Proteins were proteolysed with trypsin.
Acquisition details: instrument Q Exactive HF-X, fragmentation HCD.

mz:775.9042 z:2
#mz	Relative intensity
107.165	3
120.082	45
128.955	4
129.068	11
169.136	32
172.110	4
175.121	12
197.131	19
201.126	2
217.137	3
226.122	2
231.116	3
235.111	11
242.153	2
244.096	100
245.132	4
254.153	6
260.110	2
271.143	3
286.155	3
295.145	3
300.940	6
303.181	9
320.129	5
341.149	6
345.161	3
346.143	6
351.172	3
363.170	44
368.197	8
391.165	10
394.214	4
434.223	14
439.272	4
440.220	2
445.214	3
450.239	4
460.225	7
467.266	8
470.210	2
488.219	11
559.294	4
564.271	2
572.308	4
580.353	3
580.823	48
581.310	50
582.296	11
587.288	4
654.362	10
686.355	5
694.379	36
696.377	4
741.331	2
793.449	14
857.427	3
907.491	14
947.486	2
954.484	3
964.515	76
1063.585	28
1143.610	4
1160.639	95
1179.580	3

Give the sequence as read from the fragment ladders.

Precursor m/z 775.9042 at 2+ works out to 1549.794 Da neutral mass.

Reading the y ions from the C-terminus, with water plus a proton (19.018) as the start:
y1 175.121: +156.103 = R
y2 303.181: +128.060 = Q
y3 434.223: +131.042 = M
y5 694.379: +260.156 = a mass that would fit F + L/I
y6 793.449: +99.070 = V
y7 907.491: +114.042 = N
y8 964.515: +57.024 = G
y9 1063.585: +99.070 = V
y10 1160.639: +97.054 = P
Last y ion to MH+: 390.16 = an open gap

b series read N-terminus first; origin at a proton (1.007):
b? 129.068: +128.061 = a mass that would fit Q, or A + G
b? 244.096: +115.028 = D
b? 391.165: +147.069 = F
b? 488.219: +97.054 = P
b? 587.288: +99.069 = V
b? 857.427: +270.139 = a mass that would fit N + R

Reading, N- to C-terminus: [128.061]DFPVGNV[260.156]MQR (unresolved stretches are given as masses).

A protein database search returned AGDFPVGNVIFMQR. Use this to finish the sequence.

The gap of 128.061 is AG, calculated 128.059.
The gap of 260.156 is IF, calculated 260.152.
Whole peptide: calculated 1549.771 Da, measured 1549.794.

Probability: 0.99
Peak assignments: 120.08 [F immonium] | 129.07 [b2] | 169.14 [int PV-CO] | 175.12 [y1] | 197.13 [int PV] | 217.14 [int FP-CO] | 244.10 [b3] | 245.13 [int FP] | 254.15 [int PVG] | 260.11 [int MQ] | 271.14 [int VGN] | 286.16 [y2-NH3] | 303.18 [y2] | 320.13 [int GDF] | 363.17 [a4] | 368.20 [int PVGN] | 391.17 [b4] | 434.22 [y3] | 460.23 [a5] | 467.27 [int PVGNV] | 470.21 [b5-H2O] | 488.22 [b5] | 559.29 [a6] | 564.27 [y4-NH3] | 572.31 [y10-NH3^2+] | 580.35 [int PVGNVI] | 580.82 [y10^2+] | 587.29 [b6] | 654.36 [y11^2+] | 694.38 [y5] | 741.33 [b8-NH3] | 793.45 [y6] | 857.43 [b9] | 907.49 [y7] | 947.49 [y8-NH3] | 964.52 [y8] | 1063.59 [y9] | 1143.61 [y10-NH3] | 1160.64 [y10]